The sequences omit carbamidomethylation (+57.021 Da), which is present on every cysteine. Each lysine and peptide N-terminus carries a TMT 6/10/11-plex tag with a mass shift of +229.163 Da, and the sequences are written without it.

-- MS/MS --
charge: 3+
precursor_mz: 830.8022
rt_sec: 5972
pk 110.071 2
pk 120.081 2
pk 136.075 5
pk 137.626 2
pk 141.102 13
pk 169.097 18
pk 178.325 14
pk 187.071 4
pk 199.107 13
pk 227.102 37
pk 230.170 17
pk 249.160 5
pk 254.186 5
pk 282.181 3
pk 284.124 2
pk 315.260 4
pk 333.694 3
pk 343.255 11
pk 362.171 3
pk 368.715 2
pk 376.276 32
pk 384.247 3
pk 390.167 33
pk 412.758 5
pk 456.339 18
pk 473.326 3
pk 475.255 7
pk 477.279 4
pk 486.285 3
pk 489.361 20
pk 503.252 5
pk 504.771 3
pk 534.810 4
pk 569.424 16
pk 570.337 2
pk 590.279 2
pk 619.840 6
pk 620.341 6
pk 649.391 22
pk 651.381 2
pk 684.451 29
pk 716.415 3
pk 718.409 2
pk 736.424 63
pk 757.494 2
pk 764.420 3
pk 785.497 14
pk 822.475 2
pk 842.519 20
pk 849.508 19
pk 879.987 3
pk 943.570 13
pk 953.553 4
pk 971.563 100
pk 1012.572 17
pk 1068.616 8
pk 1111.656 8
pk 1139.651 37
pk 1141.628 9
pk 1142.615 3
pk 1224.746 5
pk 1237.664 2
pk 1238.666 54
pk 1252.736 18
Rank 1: ILIDTGEPAIPEYISCLK [99%]
Chemical formula: C108[13C]8H190N22[15N]2O33S
Calculated monoisotopic mass: 2489.3857 Da
Error: -0.4 ppm
Bonds covered: 16 of 17
Protein match: Endoribonuclease LACTB2 (LACTB2, Q53H82)
Organism: Homo sapiens
Precursor neutral mass: 2489.385 Da
Fragment assignments:
| m/z | ion |
|---|---|
| 136.075 | Y immonium |
| 141.102 | int(PA-CO) |
| 169.097 | int(PA) |
| 187.071 | int(GE) |
| 199.107 | int(EP-CO) |
| 227.102 | int(EP) |
| 230.170 | cleaved tag |
| 282.181 | int(PAI) |
| 284.124 | int(GEP) |
| 315.260 | a1 |
| 343.255 | b1 |
| 368.715 | y4(2+) |
| 376.276 | y1 |
| 390.167 | int(PEY) |
| 456.339 | b2 |
| 489.361 | y2 |
| 503.252 | int(IPEY) |
| 569.424 | b3 |
| 590.279 | int(PEYIS) |
| 619.840 | y8(2+) |
| 620.341 | y8(2+) 13C |
| 649.391 | y3 |
| 684.451 | b4 |
| 718.409 | y4-H2O |
| 736.424 | y4 |
| 785.497 | b5 |
| 842.519 | b6 |
| 849.508 | y5 |
| 943.570 | a7 |
| 953.553 | b7-H2O |
| 971.563 | b7 |
| 1012.572 | y6 |
| 1068.616 | b8 |
| 1111.656 | a9 |
| 1139.651 | b9 |
| 1224.746 | a10 |
| 1238.666 | y8 |
| 1252.736 | b10 |

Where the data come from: Sample species: Homo sapiens. Experimental condition: material: cultured cells. Cleaved with trypsin. Instrument: Orbitrap Fusion Lumos, HCD.